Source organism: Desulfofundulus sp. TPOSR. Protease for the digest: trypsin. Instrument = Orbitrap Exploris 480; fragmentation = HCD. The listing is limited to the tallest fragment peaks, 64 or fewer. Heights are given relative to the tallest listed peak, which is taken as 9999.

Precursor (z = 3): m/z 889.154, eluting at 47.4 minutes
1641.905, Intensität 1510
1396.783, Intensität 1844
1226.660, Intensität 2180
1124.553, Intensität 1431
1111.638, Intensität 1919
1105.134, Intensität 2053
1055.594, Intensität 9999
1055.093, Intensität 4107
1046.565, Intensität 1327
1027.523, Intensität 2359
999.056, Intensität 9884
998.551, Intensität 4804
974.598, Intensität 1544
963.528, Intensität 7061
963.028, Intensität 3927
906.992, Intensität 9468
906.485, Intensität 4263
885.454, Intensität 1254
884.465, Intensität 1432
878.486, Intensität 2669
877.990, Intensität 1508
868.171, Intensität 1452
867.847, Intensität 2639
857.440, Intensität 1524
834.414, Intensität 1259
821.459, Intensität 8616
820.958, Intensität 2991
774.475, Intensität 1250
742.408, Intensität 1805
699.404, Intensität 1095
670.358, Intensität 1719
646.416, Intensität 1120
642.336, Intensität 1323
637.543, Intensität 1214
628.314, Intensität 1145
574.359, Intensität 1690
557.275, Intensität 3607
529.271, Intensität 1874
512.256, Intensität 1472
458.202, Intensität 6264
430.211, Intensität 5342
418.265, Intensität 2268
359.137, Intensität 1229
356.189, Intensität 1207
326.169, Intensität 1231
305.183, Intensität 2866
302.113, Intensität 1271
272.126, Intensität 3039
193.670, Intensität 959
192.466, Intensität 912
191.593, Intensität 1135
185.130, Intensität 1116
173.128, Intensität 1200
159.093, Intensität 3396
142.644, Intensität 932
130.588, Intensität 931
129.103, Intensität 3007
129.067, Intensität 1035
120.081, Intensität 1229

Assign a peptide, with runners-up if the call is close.
  VGDWVIAIGNPFGLDHTVTVGVISAK - secure

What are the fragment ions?
305.18 [y3 +SAK] | 418.27 [y4 +I] | 574.36 [y6 +GV] | 774.48 [y8 +TV] | 974.60 [y10 +TV] | 1111.64 [y11 +H] | 1226.66 [y12 +D] | 1396.78 [y14 +GL] | 820.96 [y16^2 +PF] | 877.99 [y17^2 +N] | 906.49 [y18^2 +G] | 963.03 [y19^2 +I] | 998.55 [y20^2 +A] | 1055.09 [y21^2 +I] | 272.13 [b3 +VGD] | 458.20 [b4 +W] | 557.28 [b5 +V] | 670.36 [b6 +I] | 1046.57 [b20^2] | 129.10 [a2] | 430.21 [a4] | 359.14 [internal-GDW] | 120.08 [imm. F] | 159.09 [imm. W] | 878.49 [y17^2 M+1] | 963.53 [y19^2 M+1] | 999.06 [y20^2 M+1] | 1055.59 [y21^2 M+1]

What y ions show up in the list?
y3, y4, y6, y8, y10, y11, y12, y14, y16, y17, y18, y19, y20 and y21.

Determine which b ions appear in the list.
b3, b4, b5, b6 and b20.